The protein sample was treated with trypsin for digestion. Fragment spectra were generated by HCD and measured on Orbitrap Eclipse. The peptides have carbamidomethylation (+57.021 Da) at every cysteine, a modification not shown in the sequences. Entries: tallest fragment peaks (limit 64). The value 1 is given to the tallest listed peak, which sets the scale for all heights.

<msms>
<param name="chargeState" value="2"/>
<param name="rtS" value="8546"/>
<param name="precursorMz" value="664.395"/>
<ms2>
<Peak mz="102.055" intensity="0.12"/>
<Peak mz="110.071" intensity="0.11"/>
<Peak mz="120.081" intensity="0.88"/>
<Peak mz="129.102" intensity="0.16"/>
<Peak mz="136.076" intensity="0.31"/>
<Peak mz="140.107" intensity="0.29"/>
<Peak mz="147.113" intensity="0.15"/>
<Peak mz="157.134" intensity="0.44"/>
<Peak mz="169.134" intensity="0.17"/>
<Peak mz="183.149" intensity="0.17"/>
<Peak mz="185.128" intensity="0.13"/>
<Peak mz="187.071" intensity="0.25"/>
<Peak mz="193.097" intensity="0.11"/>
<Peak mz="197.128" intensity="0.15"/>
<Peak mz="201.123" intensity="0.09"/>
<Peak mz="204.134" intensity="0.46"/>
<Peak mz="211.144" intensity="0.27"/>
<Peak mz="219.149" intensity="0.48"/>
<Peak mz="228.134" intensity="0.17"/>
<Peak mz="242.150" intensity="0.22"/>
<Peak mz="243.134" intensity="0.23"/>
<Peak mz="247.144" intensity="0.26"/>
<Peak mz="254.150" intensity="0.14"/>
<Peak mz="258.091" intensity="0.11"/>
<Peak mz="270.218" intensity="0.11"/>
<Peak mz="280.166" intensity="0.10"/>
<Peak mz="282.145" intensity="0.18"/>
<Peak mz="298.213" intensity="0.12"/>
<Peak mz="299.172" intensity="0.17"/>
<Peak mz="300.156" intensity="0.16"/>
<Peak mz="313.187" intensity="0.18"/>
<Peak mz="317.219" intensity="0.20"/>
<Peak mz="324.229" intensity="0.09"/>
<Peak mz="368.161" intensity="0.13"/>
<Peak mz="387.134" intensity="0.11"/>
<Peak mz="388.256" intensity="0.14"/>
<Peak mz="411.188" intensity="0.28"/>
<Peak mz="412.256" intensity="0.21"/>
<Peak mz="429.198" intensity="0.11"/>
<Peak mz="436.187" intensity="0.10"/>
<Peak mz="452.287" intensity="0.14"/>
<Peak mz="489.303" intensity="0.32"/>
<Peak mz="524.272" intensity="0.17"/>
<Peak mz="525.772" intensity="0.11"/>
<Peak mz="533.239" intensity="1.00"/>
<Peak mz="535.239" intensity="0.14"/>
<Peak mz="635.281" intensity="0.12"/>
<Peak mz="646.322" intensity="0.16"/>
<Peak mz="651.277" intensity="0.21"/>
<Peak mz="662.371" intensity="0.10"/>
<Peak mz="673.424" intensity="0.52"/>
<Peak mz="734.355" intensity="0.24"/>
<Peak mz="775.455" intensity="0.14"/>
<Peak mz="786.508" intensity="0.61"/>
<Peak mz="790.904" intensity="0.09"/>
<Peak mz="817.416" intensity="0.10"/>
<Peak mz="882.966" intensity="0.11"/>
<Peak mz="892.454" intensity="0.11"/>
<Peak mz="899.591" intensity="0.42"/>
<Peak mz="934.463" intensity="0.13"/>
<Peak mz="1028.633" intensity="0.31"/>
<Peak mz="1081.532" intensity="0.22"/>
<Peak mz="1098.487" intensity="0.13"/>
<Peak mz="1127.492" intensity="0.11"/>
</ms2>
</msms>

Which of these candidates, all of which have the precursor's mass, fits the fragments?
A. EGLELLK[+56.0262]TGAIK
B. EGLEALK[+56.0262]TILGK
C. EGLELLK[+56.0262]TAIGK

Chosen: C (EGLELLK[+56.0262]TAIGK).

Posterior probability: 90%
Peak identities: 102.055 (a(1)); 129.102 (y(1)-H2O); 147.113 (y(1)); 187.071 (b(2)); 204.134 (y(2)); 242.150 (internal-AIG); 282.145 (b(3)-H2O); 300.156 (b(3)); 317.219 (y(3)); 388.256 (y(4)); 411.188 (b(4)-H2O); 429.198 (b(4)); 489.303 (y(5)); 524.272 (b(5)-H2O); 673.424 (y(6)); 786.508 (y(7)); 899.591 (y(8)); 1028.633 (y(9))